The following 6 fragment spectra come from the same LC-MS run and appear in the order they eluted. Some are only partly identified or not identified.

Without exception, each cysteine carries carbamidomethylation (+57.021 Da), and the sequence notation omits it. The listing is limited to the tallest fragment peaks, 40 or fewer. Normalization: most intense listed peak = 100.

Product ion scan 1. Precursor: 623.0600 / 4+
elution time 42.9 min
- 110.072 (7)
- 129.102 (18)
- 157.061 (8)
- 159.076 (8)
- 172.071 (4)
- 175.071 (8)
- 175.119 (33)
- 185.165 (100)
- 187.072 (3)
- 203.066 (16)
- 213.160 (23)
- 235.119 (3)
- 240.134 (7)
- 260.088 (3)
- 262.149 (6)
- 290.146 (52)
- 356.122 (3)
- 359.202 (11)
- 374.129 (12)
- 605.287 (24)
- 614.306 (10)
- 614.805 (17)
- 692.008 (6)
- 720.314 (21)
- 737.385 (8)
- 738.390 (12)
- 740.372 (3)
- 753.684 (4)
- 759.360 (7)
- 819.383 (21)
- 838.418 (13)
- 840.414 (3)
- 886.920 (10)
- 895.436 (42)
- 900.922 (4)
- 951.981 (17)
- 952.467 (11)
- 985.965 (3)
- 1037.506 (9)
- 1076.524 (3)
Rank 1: LVSDGNINSDRIQEKVDSIDDR via the M+1 peak
How sure: leaning, 80%
Could also be: LVSDGN(+0.98)INSDRIQEKVDSIDDR (doubtful, 5%); anything else (doubtful, 15%)
Source protein: Spectrin beta chain, non-erythrocytic 1 (SPTBN1, Q01082)
Position in protein: 1235-1256
Protein's organism: Homo sapiens
Fragment ions for the leading candidate: 172.071 -> GN internal; 175.071 -> SD-CO internal; 175.119 -> y1; 185.165 -> a2; 203.066 -> SD internal; 213.160 -> b2; 260.088 -> SDG internal; 290.146 -> y2; 374.129 -> SDGN internal; 605.287 -> y5; 692.008 -> y18 3+; 720.314 -> y6; 737.385 -> y12 2+; 759.360 -> y20 3+; 819.383 -> y7; 838.418 -> y14 2+; 886.920 -> y15-NH3 2+; 895.436 -> y15 2+; 951.981 -> y16 2+; 1037.506 -> y18 2+; 1076.524 -> y9

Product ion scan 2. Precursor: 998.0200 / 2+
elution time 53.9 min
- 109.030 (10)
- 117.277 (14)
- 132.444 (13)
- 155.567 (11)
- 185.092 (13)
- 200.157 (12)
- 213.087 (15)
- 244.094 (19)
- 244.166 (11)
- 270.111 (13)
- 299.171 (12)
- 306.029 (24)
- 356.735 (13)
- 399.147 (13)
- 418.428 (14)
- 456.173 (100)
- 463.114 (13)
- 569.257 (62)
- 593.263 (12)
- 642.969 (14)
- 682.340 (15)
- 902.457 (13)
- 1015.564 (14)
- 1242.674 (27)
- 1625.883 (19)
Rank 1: (+26.02)-DAGEGLLAVQITDQEGKPK
How sure: fairly confident, 90%
Modified residues: an acetaldehyde adduct on the N-terminus
Monoisotopic mass: 1994.0320 Da
Source protein: Filamin-B (FLNB, O75369)
Position in protein: 1546-1564
Protein's organism: Homo sapiens
Fragment ions: 185.092 -> a2; 213.087 -> b2; 244.094 -> DQ internal; 244.166 -> y2; 270.111 -> b3; 299.171 -> AVQ internal; 399.147 -> b4; 456.173 -> b5; 569.257 -> b6; 682.340 -> b7; 902.457 -> y8; 1242.674 -> y11

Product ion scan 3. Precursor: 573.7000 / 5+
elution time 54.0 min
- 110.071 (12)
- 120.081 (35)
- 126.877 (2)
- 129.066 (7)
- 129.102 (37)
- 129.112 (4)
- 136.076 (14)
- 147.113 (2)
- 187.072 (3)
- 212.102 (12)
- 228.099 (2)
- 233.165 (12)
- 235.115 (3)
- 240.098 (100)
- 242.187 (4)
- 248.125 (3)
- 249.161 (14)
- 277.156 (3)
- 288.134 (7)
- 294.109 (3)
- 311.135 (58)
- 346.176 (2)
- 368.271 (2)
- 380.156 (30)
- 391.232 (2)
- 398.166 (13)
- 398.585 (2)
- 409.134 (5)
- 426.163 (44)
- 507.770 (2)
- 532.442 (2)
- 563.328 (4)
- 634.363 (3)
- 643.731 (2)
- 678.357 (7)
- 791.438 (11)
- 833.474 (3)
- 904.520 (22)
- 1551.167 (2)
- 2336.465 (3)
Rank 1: FIPHEN(+0.98)GVHTIDVKFNGSHVVGSPFK via the M+1 peak
How sure: doubtful, 20%
Could also be: FIPHENGVHTIDVKFNGSHVVGSPFK via the M+2 peak (doubtful, 20%); FIPHENGVHTIDVKFN(+0.98)GSHVVGSPFK via the M+1 peak (doubtful, 15%); anything else (tentative, 45%)
Fragment ions for the leading candidate: 110.071 -> immonium H; 120.081 -> immonium F; 129.102 -> y1-H2O; 147.113 -> y1; 233.165 -> a2; 277.156 -> y2-NH3; 391.232 -> y3; 507.770 -> y10 2+; 634.363 -> y6

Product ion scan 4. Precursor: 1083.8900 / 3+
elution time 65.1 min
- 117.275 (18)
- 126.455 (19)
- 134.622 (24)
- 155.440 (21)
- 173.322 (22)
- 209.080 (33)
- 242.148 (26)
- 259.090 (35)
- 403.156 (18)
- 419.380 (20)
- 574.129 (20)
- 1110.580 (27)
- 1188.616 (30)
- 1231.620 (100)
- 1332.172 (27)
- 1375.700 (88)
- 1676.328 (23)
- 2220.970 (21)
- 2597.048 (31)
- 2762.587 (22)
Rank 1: EEIQSSISGVTAAYNREQLWLAN(+0.98)EGLITR
How sure: doubtful, 25%
Could also be: EEIQSSISGVTAAYN(+0.98)REQLWLANEGLITR (doubtful, 20%); EEIQSSISGVTAAYNREQ(+0.98)LWLANEGLITR (doubtful, 5%); anything else (tentative, 50%)
Fragment ions for the leading candidate: 259.090 -> b2; 1110.580 -> y19 2+; 1188.616 -> b21 2+; 1332.172 -> y24 2+; 1375.700 -> y25 2+

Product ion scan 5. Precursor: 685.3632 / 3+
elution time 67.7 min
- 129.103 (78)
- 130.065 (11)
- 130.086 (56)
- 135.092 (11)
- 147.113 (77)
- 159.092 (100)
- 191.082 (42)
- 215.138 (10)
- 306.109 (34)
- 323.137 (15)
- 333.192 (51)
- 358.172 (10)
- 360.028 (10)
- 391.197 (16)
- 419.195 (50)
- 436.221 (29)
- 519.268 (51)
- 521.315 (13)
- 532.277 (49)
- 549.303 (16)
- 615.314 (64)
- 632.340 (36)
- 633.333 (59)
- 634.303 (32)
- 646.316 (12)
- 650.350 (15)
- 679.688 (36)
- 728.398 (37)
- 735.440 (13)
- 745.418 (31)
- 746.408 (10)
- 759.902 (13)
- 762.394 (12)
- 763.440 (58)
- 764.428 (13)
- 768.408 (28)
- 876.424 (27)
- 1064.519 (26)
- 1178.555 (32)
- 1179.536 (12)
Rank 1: KGDILTLLNSTNKDWWK + a sodium ion in place of a proton (+21.982 Da) (site open)
How sure: fairly confident, 90%
Source protein: Spectrin alpha chain, non-erythrocytic 1 (SPTAN1, Q13813)
Position in protein: 990-1006
Protein's organism: Homo sapiens
Fragment ions: 129.103 -> y1-H2O; 130.086 -> y1-NH3; 147.113 -> y1; 159.092 -> immonium W; 215.138 -> LT internal; 306.109 -> b3-NH3; 323.137 -> b3; 333.192 -> y2; 358.172 -> NKD internal; 419.195 -> b4-NH3; 436.221 -> b4; 519.268 -> y3; 532.277 -> b5-NH3; 549.303 -> b5; 632.340 -> b6-H2O; 633.333 -> b6-NH3; 634.303 -> y4; 646.316 -> y10 2+; 650.350 -> b6; 679.688 -> p-NH3 3+; 735.440 -> a7; 745.418 -> b7-H2O; 746.408 -> b7-NH3; 759.902 -> b14-NH3 2+; 762.394 -> y5; 763.440 -> b7; 768.408 -> b14 2+; 876.424 -> y6; 1064.519 -> y8; 1178.555 -> y9

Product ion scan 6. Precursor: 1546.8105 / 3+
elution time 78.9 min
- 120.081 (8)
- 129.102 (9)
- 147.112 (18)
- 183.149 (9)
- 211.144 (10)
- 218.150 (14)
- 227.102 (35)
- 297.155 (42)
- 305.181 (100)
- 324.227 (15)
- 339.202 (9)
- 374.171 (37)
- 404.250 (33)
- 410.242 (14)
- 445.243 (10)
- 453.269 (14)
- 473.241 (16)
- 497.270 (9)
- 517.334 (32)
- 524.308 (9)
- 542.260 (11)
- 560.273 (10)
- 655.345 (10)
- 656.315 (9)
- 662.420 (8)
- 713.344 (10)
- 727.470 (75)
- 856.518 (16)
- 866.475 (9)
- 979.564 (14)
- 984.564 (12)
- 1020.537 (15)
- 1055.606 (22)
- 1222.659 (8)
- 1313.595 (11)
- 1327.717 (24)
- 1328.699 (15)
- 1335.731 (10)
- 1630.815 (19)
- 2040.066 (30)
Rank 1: IATAPLIEAVENLTAFASNPEFVSIPAQISSEGSQAQEPILVSAK
How sure: fairly confident, 90%
Modified residues: none
Chemical formula: C207H333N51O69
Monoisotopic mass: 4637.4116 Da
Fragment ions: 120.081 -> immonium F; 129.102 -> y1-H2O; 147.112 -> y1; 183.149 -> PL-CO internal; 211.144 -> PL internal; 218.150 -> y2; 227.102 -> PE internal; 297.155 -> PAQ internal; 305.181 -> y3; 324.227 -> PLI internal; 339.202 -> b4-H2O; 374.171 -> PEF internal; 404.250 -> y4; 410.242 -> IPAQ internal; 453.269 -> PLIE internal; 473.241 -> PEFV internal; 497.270 -> PAQIS internal; 517.334 -> y5; 524.308 -> PLIEA internal; 560.273 -> PEFVS internal; 662.420 -> b7-H2O; 727.470 -> y7; 856.518 -> y8; 979.564 -> b10; 984.564 -> y9; 1020.537 -> y20 2+; 1055.606 -> y10; 1222.659 -> b12; 1327.717 -> y13; 1335.731 -> b13; 1630.815 -> y16; 2040.066 -> y20

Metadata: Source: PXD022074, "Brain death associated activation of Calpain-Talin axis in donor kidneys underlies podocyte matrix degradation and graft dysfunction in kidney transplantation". The biological material was derived from Homo sapiens. Sample details: run type: fraction series; material: kidney cortex biopsy, pooled; fraction: gel slice 04. The digest was prepared with trypsin. The peptides were measured on Q Exactive HF.